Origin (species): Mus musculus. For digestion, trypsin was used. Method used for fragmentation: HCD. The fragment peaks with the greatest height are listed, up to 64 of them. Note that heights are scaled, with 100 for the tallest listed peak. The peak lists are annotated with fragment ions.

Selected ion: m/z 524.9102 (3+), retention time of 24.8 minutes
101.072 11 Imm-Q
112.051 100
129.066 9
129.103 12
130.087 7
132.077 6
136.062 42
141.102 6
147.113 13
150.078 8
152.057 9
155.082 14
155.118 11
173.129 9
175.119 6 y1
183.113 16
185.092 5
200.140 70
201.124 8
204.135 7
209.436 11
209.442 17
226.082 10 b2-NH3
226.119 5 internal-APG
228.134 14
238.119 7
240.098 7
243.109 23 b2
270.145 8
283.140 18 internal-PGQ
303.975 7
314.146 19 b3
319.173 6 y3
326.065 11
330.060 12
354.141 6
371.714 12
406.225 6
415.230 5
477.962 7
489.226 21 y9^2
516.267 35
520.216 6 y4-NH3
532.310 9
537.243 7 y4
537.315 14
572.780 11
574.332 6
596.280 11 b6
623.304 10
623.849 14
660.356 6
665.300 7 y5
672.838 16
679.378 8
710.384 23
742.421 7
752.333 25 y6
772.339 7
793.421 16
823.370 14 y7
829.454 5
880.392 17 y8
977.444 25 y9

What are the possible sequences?
NQAPGQPGASQW[Dioxidation]GSR (prob. 0.90)

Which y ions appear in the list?
y1, y3, y4, y5, y6, y7, y8 and y9.